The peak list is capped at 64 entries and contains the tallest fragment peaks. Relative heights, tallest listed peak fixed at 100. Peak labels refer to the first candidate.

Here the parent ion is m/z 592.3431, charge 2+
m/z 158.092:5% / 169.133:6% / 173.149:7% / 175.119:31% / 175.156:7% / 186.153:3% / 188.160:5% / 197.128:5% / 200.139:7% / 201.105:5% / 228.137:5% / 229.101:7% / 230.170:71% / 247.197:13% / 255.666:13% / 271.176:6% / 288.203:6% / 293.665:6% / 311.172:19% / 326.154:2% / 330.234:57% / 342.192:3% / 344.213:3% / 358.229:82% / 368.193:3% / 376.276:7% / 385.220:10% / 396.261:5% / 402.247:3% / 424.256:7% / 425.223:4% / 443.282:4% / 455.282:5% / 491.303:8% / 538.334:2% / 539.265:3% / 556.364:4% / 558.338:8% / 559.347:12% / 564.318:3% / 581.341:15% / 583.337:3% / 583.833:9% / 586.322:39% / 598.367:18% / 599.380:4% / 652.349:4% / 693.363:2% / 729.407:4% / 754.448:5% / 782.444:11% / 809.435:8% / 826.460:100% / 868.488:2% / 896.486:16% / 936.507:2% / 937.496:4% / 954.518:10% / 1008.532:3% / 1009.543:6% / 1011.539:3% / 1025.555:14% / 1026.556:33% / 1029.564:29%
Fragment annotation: 158.092 y1-NH3, 169.133 int(PV-CO), 175.119 y1, 197.128 int(PV), 201.105 int(PM-CO), 229.101 int(PM), 230.170 tag ion, 271.176 y2-NH3, 288.203 y2, 311.172 int(PVN), 326.154 int(PMP), 330.234 a1, 358.229 b1, 385.220 y3-NH3, 402.247 y3, 424.256 int(PVNI), 425.223 int(PMPV), 455.282 b2, 539.265 int(PMPVN), 581.341 y5-NH3, 583.337 parent-H2O²⁺, 583.833 parent-NH3²⁺, 586.322 b3, 598.367 y5, 652.349 int(PMPVNI), 729.407 y6, 754.448 a5, 782.444 b5, 809.435 y7-NH3, 826.460 y7, 868.488 a6, 896.486 b6
Ranking:
1) (+229.16)-QPMPVNIR | very high
Modified residues: a TMT 6/10/11-plex tag on the N-terminus
Molecular formula: C49[13C]4H91N14[15N]O13S
Calculated monoisotopic mass: 1182.6746 Da
Mass error: -2.5 ppm
Matched intensity: 71%
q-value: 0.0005
Precursor neutral mass: 1182.672 Da
Order not shown by the fragments: P4-V5

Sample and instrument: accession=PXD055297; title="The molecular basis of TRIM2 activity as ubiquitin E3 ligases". The study's record names Homo sapiens and Mus musculus. Recorded for this sample: method: TMT isobaric labelling, high pH reversed-phase fractionation, nanoLC-MS/MS DDA; fraction: fraction 10. Protease used: trypsin. Ions fragmented via HCD.